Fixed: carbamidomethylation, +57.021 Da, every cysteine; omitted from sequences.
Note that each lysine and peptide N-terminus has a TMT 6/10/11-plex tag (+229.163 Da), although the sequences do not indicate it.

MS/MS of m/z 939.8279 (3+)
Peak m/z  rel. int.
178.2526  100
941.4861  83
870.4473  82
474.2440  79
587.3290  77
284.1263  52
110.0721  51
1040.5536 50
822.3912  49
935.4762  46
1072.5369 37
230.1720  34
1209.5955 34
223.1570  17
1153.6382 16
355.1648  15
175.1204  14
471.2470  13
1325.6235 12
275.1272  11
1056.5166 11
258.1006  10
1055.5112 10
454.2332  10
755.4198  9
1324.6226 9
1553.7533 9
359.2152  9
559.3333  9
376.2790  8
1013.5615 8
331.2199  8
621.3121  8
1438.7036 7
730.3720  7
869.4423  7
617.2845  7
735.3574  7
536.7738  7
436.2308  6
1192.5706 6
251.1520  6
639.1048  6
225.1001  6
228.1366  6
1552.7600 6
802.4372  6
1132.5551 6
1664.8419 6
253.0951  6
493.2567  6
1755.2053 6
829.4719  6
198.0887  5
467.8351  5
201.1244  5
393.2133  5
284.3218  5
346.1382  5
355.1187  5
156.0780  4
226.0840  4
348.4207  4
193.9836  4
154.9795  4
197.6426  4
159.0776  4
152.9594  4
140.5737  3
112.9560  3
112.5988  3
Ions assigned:
  175.1204 y1
  493.2567 y4
  621.3121 y5
  735.3574 y6
  822.3912 y7
  935.4762 y8
  1072.5369 y9
  536.7738 y9^2
  1209.5955 y10
  1324.6226 y11
  1664.8419 y14
  359.2152 b1
  474.2440 b2
  587.3290 b3
  755.4198 b5
  870.4473 b6
  941.4861 b7
  1040.5536 b8
  1153.6382 b9
  1055.5112 y9-NH3
  1192.5706 y10-NH3
  331.2199 a1
  559.3333 a3
  201.1244 IS internal
  223.1570 HI-CO internal
  225.1001 DH-CO internal
  228.1366 LN internal
  251.1520 HI internal
  253.0951 DH internal
  275.1272 HH internal
  284.1263 PAD internal
  355.1648 PADA internal
  454.2332 PADAV internal
  110.0721 Imm-H
  230.1720 cleaved tag
  1056.5166 y9-NH3 13C
  1325.6235 y11 13C
Potential peptides: {"EDLPADAVILNLDHHISNQNFGR": "almost certain"}
PTMs: only the fixed ones
Elemental formula: C120[13C]4H194N35[15N]O39
Theoretical neutral mass: 2816.4408 Da
Share of listed intensity explained: 76%
Protein: Phosphoesterase RecJ domain protein (Dhaf_3674, B8FR04)
Residues: 98-120
Species: Desulfitobacterium hafniense

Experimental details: Sample organism: Desulfitobacterium hafniense DCB-2. Sample conditions: strain: DCB-2; material: cells; extract: OFF-Gel peptide fraction; fraction: 02. Proteins were cut into peptides with trypsin. The spectra come from Orbitrap Fusion Lumos, and fragmentation was by HCD.